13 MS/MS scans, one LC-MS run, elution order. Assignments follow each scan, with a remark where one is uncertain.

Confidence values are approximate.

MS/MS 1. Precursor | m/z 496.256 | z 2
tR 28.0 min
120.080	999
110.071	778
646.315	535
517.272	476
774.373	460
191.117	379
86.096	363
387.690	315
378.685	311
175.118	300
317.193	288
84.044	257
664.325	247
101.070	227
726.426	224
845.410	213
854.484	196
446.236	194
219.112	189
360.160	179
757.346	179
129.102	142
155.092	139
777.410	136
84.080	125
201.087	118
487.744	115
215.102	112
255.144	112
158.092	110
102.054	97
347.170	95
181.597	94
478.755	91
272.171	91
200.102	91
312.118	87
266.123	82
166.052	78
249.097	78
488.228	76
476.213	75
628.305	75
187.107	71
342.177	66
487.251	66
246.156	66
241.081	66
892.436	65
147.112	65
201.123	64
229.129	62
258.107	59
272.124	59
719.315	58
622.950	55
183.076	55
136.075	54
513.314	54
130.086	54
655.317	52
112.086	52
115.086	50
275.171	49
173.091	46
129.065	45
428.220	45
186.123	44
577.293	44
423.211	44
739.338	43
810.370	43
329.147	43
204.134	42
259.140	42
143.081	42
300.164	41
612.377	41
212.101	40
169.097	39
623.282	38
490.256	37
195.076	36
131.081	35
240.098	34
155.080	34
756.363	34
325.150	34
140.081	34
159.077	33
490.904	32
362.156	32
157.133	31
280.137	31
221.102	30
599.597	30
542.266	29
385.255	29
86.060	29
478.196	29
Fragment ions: 646.315 [y7-H2O], 86.096 [immonium L/I], 664.325 [y7], 129.102 [y1-H2O], 777.410 [y8], 84.080 [immonium K-NH3], 487.744 [parent-NH3²⁺], 215.102 [b2], 187.107 [a2], 487.251 [parent-H2O²⁺], 892.436 [y9], 147.112 [y1], 130.086 [y1-NH3], 275.171 [y3], 186.123 [y2-H2O], 577.293 [y6], 204.134 [y2], 490.256 [y5]
Candidate peptides:
1) VDISSNTAGK (very strong, 98%)
Formula: C40H70N12O17
Termini: one end was not made by the enzyme

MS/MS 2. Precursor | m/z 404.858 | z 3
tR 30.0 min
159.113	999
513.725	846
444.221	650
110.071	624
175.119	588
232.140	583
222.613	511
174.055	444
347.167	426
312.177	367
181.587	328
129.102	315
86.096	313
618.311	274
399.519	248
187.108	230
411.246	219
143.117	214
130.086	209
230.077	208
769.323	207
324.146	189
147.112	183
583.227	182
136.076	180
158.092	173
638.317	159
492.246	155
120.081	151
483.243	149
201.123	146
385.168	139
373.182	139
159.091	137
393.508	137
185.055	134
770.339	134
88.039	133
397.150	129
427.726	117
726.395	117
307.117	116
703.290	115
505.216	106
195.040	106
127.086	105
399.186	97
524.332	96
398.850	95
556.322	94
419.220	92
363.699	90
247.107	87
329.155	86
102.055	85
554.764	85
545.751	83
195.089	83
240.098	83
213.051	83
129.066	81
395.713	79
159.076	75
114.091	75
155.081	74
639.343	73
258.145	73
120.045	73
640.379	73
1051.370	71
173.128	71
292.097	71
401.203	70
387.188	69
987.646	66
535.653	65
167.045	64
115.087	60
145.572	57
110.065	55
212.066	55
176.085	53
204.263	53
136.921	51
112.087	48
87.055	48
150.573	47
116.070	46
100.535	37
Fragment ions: 110.071 [immonium H], 175.119 [y1], 312.177 [y2], 86.096 [immonium L/I], 411.246 [y3], 230.077 [b2], 158.092 [y1-NH3], 492.246 [y8²⁺], 483.243 [y8-H2O²⁺], 88.039 [a1], 427.726 [y7²⁺], 726.395 [y6], 399.186 [parent-NH3³⁺], 524.332 [y4], 398.850 [parent-H2O³⁺], 419.220 [y7-NH3²⁺], 363.699 [y6²⁺], 102.055 [immonium E], 213.051 [b2-NH3], 212.066 [b2-H2O], 112.087 [immonium R-NH3], 87.055 [immonium N]
Candidate peptides:
1) DNEQSDLVHR (very strong, 99%)
Formula: C48H77N17O20
Termini: one end was not made by the enzyme

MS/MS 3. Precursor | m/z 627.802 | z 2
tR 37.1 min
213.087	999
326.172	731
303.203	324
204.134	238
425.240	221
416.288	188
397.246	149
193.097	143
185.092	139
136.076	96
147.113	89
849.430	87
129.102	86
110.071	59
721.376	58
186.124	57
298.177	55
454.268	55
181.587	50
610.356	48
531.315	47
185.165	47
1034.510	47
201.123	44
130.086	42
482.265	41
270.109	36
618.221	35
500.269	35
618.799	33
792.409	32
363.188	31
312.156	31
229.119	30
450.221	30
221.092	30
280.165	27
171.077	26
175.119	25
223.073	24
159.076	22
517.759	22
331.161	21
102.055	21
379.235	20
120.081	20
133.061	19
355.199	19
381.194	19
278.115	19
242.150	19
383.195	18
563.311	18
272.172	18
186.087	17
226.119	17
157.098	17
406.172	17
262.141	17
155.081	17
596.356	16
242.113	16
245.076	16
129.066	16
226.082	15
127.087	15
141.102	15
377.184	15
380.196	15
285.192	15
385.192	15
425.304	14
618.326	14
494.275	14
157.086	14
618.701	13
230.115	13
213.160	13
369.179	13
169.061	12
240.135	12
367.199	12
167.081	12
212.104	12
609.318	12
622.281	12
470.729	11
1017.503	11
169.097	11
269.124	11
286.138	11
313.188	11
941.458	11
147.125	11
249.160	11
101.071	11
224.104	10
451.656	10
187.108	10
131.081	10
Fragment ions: 193.097 [a2], 136.076 [immonium Y], 147.113 [y1], 849.430 [y9], 129.102 [y1-H2O], 721.376 [y7], 1034.510 [y11], 130.086 [y1-NH3], 618.799 [parent-H2O²⁺], 792.409 [y8], 363.188 [y3], 450.221 [y4], 221.092 [b2], 517.759 [y11²⁺], 278.115 [b3], 563.311 [y5], 406.172 [b4], 262.141 [y2], 101.071 [immonium Q]
Candidate peptides:
1) GYGQGAGTLSTDK (very strong, 99%)
Formula: C52H83N15O21
Termini: one end was not made by the enzyme

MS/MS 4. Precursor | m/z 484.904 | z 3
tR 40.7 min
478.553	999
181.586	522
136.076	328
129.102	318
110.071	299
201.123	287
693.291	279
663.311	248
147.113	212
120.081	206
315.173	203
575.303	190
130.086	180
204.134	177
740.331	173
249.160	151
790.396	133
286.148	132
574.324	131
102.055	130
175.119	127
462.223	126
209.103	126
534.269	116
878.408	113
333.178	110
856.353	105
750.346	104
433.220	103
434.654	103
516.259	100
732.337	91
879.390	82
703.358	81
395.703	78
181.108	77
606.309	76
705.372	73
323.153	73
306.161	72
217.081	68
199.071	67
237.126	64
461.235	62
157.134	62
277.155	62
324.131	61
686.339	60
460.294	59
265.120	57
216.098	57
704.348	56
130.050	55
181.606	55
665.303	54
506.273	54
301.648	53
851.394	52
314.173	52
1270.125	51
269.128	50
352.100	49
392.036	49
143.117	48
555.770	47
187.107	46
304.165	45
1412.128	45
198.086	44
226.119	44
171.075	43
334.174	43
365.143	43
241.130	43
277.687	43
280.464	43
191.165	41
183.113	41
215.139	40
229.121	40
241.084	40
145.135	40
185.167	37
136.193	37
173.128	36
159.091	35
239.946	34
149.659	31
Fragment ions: 129.102 [y1-H2O], 663.311 [b5], 147.113 [y1], 120.081 [immonium F], 575.303 [y5], 130.086 [y1-NH3], 204.134 [y2], 790.396 [y7], 286.148 [b2], 102.055 [immonium E], 462.223 [y4], 534.269 [b4], 878.408 [b7], 333.178 [y3], 750.346 [b6], 433.220 [b3], 516.259 [b4-H2O], 732.337 [b6-H2O], 703.358 [y6], 395.703 [y7²⁺], 323.153 [b5-H2O²⁺], 686.339 [y6-NH3], 506.273 [a4], 269.128 [b2-NH3], 187.107 [y2-NH3]
Candidate peptides:
1) REFTESQLQ(+0.98)EGK (strong, 90%)
2) REFTESQ(+0.98)LQEGK (very weak, 10%)
Formula: C61H97N17O24

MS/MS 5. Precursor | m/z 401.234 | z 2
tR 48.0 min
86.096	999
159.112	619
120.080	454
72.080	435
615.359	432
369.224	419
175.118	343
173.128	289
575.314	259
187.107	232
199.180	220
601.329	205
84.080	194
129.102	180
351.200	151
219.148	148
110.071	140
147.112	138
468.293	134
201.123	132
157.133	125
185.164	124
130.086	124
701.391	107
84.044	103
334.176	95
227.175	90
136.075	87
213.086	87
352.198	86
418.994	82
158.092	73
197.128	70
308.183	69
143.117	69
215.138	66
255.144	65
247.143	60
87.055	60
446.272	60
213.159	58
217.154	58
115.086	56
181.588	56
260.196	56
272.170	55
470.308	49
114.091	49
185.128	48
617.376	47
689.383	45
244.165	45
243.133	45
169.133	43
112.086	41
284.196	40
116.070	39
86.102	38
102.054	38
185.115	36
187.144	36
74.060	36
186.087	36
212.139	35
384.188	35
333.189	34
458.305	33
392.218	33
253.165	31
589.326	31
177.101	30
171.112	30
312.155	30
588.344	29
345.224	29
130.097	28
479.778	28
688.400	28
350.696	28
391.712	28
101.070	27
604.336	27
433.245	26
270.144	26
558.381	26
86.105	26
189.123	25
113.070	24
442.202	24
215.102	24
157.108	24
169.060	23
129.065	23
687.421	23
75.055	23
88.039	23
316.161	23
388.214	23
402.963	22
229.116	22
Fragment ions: 159.112 [a2], 120.080 [immonium F], 72.080 [immonium V], 615.359 [y5], 369.224 [y3], 175.118 [y1], 187.107 [b2], 468.293 [y4], 334.176 [b3], 352.198 [y3-NH3], 158.092 [y1-NH3], 308.183 [y5²⁺], 255.144 [y2-NH3], 272.170 [y2], 112.086 [immonium R-NH3], 433.245 [b4], 157.108 [y1-H2O], 316.161 [b3-H2O]
Candidate peptides:
1) SVFVPPR (strong, 95%)
Formula: C38H60N10O9
Termini: one end was not made by the enzyme

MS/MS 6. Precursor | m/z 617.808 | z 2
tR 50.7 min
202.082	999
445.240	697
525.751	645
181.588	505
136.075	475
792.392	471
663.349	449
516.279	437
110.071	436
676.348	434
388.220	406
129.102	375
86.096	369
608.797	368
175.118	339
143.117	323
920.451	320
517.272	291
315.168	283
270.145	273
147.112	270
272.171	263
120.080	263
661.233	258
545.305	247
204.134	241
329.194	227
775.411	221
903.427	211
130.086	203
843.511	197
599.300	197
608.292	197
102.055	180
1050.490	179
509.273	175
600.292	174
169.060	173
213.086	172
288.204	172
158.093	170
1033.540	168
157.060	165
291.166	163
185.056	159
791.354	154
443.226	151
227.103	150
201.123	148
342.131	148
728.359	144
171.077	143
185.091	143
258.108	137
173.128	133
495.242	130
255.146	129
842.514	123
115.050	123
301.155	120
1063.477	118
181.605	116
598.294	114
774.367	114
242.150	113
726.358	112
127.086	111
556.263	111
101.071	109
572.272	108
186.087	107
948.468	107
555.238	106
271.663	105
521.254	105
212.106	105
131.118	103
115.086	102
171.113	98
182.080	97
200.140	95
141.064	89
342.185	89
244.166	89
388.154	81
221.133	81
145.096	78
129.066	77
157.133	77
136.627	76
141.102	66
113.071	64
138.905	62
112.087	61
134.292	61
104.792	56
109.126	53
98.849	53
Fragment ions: 202.082 [b2], 445.240 [y5], 792.392 [y8], 663.349 [y7], 516.279 [y6], 388.220 [y4], 129.102 [y1-H2O], 86.096 [immonium L/I], 608.797 [parent-H2O²⁺], 920.451 [y9], 517.272 [y10²⁺], 315.168 [b3], 147.112 [y1], 120.080 [immonium F], 204.134 [y2], 903.427 [y9-NH3], 130.086 [y1-NH3], 102.055 [immonium E], 1033.540 [y10], 291.166 [y3], 185.056 [b2-NH3], 443.226 [b4], 774.367 [y8-H2O], 101.071 [immonium Q], 572.272 [b5], 555.238 [b5-NH3]
Candidate peptides:
1) SNLQEFAGPSGK (very strong, 99%)
Formula: C53H83N15O19
Termini: one end was not made by the enzyme

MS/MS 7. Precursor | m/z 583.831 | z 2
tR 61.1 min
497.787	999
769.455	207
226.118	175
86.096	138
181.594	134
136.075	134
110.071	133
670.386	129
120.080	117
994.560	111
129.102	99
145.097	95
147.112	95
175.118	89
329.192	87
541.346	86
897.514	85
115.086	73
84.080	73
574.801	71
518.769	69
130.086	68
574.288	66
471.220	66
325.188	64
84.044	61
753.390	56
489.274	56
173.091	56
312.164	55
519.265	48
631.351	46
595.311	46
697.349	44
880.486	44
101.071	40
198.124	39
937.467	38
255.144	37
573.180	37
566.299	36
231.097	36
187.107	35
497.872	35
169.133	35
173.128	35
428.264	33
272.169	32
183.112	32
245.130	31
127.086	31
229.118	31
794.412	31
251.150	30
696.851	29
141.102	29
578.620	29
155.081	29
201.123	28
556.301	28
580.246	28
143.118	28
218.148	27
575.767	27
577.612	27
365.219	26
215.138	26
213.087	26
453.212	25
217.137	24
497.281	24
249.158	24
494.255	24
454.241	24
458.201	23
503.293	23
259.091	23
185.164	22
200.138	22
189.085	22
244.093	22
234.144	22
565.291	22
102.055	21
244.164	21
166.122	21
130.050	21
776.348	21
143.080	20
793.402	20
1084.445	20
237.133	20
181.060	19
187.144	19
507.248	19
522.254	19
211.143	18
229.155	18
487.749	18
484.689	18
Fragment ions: 497.787 [y9²⁺], 769.455 [y7], 226.118 [internal PQ], 86.096 [immonium L/I], 670.386 [y6], 994.560 [y9], 145.097 [a2], 175.118 [y1], 329.192 [y3], 541.346 [y5], 897.514 [y8], 325.188 [internal PQV], 84.044 [immonium E-H2O], 489.274 [y9-NH3²⁺], 173.091 [b2], 312.164 [y3-NH3], 880.486 [y8-NH3], 101.071 [immonium Q], 198.124 [internal PQ-CO], 255.144 [y2-NH3], 428.264 [y4], 272.169 [y2], 229.118 [internal VE], 155.081 [b2-H2O], 201.123 [internal VE-CO], 102.055 [immonium E]
Candidate peptides:
1) TAPQVELVGPR (very strong, 99%)
Formula: C51H87N15O16
Termini: one end was not made by the enzyme

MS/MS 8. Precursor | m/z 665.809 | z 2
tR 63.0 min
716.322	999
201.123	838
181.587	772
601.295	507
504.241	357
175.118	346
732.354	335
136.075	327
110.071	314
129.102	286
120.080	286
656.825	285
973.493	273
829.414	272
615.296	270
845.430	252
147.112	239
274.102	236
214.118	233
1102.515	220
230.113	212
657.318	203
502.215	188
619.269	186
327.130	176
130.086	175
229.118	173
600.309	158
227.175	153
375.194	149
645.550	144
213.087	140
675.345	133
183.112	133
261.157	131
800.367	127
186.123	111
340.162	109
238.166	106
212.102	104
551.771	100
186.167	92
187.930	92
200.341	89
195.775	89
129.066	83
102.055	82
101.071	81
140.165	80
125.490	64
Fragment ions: 716.322 [y6], 201.123 [a2], 504.241 [y4], 129.102 [y1-H2O], 829.414 [y7], 615.296 [b6], 147.112 [y1], 274.102 [internal SDA], 1102.515 [y10], 502.215 [b5], 619.269 [y5], 327.130 [internal PDN], 130.086 [y1-NH3], 229.118 [b2], 261.157 [y2], 102.055 [immonium E]
Candidate peptides:
1) DLSDALPDNENK (very strong, 99%)
Formula: C54H87N15O24
Termini: one end was not made by the enzyme

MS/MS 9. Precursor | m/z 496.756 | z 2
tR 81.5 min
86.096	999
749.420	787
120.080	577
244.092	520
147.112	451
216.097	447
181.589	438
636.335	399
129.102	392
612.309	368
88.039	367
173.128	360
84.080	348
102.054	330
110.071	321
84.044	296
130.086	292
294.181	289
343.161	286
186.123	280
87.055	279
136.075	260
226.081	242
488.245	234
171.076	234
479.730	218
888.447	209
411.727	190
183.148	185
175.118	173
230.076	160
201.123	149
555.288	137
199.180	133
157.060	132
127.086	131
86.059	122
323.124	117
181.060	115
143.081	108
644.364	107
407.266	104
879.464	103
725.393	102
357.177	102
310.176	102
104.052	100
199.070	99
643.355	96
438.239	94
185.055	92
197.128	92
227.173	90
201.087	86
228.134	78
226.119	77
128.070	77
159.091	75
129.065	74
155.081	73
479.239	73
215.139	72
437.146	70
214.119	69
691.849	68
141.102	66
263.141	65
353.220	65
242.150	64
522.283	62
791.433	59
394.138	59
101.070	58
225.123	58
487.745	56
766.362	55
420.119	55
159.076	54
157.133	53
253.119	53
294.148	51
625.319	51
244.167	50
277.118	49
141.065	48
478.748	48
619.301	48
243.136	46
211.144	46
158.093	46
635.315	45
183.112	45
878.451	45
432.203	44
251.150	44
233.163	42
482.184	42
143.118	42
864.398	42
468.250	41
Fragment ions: 86.096 [immonium L/I], 749.420 [y6], 120.080 [immonium F], 244.092 [b2], 147.112 [y1], 216.097 [a2], 636.335 [y5], 129.102 [y1-H2O], 88.039 [immonium D], 84.080 [immonium K-NH3], 102.054 [immonium E], 84.044 [immonium E-H2O], 130.086 [y1-NH3], 294.181 [y2], 343.161 [internal LND], 87.055 [a1], 226.081 [b2-H2O], 488.245 [parent-NH3²⁺], 407.266 [y3], 357.177 [b3], 522.283 [y4], 487.745 [parent-H2O²⁺], 619.301 [y5-NH3], 878.451 [y7]
Candidate peptides:
1) NELNDLFK (very strong, 99%)
Formula: C44H69N11O15
Termini: one end was not made by the enzyme

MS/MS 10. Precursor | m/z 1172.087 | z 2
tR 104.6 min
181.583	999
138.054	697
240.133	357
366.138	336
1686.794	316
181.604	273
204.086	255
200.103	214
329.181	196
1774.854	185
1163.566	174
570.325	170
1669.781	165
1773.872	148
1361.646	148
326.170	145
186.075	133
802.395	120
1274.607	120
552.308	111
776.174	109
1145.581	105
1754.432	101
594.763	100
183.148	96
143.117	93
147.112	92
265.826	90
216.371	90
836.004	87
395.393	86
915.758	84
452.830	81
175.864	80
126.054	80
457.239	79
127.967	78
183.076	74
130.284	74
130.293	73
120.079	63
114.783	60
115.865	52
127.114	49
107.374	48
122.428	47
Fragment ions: 240.133 [b3-H2O], 1686.794 [y15], 329.181 [b4], 1163.566 [parent-NH3²⁺], 570.325 [b6], 1669.781 [y15-NH3], 1773.872 [y16], 1361.646 [y12], 326.170 [internal PLD], 802.395 [y7], 1274.607 [y11], 552.308 [b6-H2O], 1145.581 [y10], 147.112 [y1], 457.239 [b5]
Candidate peptides:
1) ASVAQLSPLDSETLENEANNIK (strong, 90%)
Formula: C98H163N27O39
Termini: one end was not made by the enzyme

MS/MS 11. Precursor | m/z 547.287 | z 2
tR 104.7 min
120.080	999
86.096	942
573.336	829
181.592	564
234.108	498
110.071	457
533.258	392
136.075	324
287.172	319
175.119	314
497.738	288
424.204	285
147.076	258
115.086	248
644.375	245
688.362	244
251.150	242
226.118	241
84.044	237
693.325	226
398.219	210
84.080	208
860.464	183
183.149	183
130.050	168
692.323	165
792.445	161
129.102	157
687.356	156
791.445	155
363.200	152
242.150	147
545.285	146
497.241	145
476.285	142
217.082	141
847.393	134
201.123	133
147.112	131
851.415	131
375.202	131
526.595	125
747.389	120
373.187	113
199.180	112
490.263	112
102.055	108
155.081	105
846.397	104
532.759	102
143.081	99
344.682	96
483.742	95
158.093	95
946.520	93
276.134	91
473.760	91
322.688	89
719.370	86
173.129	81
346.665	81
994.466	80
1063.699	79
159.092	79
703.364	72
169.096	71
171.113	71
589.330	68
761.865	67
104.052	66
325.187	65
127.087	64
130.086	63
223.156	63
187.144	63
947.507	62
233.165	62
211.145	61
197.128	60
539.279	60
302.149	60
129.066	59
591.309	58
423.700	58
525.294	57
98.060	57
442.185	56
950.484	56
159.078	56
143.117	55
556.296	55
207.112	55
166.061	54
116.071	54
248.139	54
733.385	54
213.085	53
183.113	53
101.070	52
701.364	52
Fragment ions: 120.080 [immonium F], 86.096 [immonium L/I], 234.108 [y2], 147.076 [y1], 84.044 [immonium Q-NH3], 860.464 [b7], 130.050 [y1-NH3], 217.082 [y2-NH3], 375.202 [b3], 747.389 [b6], 373.187 [internal PQF], 276.134 [b2], 719.370 [y6], 325.187 [internal VPQ], 947.507 [b8], 129.066 [y1-H2O], 248.139 [a2], 101.070 [a1], 701.364 [y6-H2O]
Candidate peptides:
1) QFVPQFISQ (weak, 45%)

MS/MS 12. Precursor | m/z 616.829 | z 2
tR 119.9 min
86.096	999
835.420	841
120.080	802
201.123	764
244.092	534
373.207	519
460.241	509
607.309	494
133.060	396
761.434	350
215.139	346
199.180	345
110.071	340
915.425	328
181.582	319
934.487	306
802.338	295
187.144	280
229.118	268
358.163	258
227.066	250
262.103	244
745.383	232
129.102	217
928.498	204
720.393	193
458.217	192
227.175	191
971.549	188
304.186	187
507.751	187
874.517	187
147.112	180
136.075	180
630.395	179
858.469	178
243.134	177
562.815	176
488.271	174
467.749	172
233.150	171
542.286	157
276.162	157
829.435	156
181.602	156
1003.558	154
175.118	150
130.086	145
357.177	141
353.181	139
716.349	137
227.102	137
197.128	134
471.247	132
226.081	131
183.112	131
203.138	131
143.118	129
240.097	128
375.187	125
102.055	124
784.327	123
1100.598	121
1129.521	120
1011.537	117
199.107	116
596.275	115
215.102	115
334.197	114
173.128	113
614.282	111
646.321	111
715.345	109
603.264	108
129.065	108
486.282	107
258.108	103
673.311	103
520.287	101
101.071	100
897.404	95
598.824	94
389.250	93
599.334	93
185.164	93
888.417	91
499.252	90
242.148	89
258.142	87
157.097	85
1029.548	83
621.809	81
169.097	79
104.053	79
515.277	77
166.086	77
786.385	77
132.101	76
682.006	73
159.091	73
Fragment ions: 86.096 [immonium L/I], 120.080 [immonium F], 244.092 [y2-H2O], 133.060 [y1], 358.163 [y3-NH3], 262.103 [y2], 745.383 [b7], 129.102 [a2], 971.549 [b9], 858.469 [b8], 488.271 [y4], 357.177 [y3-H2O], 471.247 [y4-NH3], 375.187 [y3], 102.055 [immonium E], 1100.598 [b10], 646.321 [b6], 101.071 [immonium Q], 499.252 [b5], 157.097 [b2]
Candidate peptides:
1) VGVQDFVLLEN (very strong, 99%)
Formula: C56H89N13O18
Termini: one end was not made by the enzyme

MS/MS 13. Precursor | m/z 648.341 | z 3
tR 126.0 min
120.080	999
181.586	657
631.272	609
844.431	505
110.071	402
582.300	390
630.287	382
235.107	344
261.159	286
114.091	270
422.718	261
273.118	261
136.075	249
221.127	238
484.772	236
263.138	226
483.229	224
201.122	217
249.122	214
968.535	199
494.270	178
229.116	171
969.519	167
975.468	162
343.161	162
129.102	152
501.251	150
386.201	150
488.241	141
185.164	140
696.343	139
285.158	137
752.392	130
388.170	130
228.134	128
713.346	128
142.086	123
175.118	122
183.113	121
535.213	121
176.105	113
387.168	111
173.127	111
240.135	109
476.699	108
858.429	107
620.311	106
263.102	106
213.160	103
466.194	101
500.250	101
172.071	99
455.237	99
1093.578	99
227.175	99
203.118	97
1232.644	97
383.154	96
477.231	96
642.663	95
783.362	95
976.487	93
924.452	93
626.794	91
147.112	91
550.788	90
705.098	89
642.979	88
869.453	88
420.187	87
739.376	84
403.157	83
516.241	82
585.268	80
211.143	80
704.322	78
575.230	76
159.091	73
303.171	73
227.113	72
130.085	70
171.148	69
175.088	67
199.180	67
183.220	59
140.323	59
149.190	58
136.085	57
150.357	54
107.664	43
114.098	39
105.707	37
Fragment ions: 120.080 [immonium F], 844.431 [y7], 110.071 [immonium H], 582.300 [internal PTFHV], 422.718 [y7²⁺], 263.138 [y2], 483.229 [internal PTFH], 968.535 [b9], 975.468 [y8], 343.161 [b3], 488.241 [y8²⁺], 228.134 [b2], 858.429 [y15²⁺], 642.663 [parent-NH3³⁺]
Candidate peptides:
1) LNDLNSVLVMPTFHVPF (moderate, 70%)

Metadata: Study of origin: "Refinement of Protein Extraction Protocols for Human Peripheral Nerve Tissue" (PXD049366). Organism: Homo sapiens. Experimental condition: material: sural nerve tissue, fresh frozen; extract: RIPA buffer then 8 M urea, Bullet Blender; dose: 10000 µg tissue. The enzyme used for digestion was trypsin. For these measurements the instrument was Orbitrap Eclipse and fragmentation was done by HCD.